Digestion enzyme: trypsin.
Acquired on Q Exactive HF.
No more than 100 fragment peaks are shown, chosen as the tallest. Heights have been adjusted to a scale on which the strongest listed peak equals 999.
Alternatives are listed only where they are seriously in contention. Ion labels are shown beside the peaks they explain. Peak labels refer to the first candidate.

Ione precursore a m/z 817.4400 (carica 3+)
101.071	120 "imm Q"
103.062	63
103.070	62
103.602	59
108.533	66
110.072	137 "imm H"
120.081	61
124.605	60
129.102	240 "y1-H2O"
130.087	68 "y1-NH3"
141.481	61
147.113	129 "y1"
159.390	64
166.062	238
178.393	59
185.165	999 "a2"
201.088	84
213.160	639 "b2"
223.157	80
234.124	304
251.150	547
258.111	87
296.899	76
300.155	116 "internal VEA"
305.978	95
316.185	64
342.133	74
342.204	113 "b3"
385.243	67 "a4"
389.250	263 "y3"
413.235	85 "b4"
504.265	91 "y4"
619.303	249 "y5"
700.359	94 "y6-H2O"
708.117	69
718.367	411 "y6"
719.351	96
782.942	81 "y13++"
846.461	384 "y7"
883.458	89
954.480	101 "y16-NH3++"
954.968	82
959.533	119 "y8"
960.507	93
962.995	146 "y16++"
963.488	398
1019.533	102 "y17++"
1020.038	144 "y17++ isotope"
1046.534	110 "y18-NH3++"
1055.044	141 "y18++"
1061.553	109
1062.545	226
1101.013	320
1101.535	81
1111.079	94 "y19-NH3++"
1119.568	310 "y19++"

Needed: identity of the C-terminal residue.
K, that is, lysine.

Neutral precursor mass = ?
It comes to 2449.298 Da, via (m/z − 1.00728) × 3.

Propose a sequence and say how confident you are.
LVEALC[+57.0215]AEHQINLIKVDDNKK, near certain, 99%

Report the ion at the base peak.
m/z 185.165, ion a2, the first 2 residues (LV), charge 1+, minus CO.